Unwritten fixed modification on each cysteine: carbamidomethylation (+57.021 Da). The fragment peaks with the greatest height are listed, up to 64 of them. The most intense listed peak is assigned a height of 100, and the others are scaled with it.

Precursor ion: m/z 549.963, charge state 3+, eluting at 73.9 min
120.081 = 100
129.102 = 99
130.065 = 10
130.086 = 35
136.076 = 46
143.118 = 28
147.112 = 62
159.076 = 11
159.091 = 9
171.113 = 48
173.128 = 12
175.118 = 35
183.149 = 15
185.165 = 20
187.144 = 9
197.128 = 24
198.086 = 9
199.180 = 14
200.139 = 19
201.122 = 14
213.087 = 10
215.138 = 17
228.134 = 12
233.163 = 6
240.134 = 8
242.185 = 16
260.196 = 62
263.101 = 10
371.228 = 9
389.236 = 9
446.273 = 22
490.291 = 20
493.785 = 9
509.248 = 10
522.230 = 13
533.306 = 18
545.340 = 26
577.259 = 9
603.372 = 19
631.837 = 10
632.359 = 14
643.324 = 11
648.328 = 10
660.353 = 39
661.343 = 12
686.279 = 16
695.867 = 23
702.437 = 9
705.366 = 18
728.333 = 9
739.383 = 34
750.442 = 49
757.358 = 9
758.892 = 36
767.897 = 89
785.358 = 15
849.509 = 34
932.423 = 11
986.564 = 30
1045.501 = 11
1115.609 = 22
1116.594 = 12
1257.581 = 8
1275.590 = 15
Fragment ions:
ion	m/z
imm F	120.081
y1-H2O	129.102
y1-NH3	130.086
a2	143.118
y1	147.112
int SA	159.076
b2	171.113
int LT-CO	187.144
int LT-H2O	197.128
int LT	215.138
b3-H2O	240.134
y2-H2O	242.185
y2	260.196
y3-H2O	371.228
y3	389.236
y4	490.291
y8++	493.785
y5	603.372
y10++	631.837
y11++	660.353
y12++	695.867
y13++	739.383
y6	750.442
y14-H2O++	758.892
y14++	767.897
y7	849.509
y8	986.564
b10	1045.501
y9	1115.609
Proposed sequence: IGSAGFEHVFLTELK (99%)
Elemental formula: C77H118N18O22
Explained intensity: 66%
Bond coverage: 14 of 14
Protein: EndoU domain-containing protein (A0A7M7G8R8)

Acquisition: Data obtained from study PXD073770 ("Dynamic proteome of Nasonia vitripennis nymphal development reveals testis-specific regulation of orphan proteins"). The sample was prepared from Nasonia vitripennis. The protease here was trypsin. Measurements were performed with Q Exactive HF as the instrument.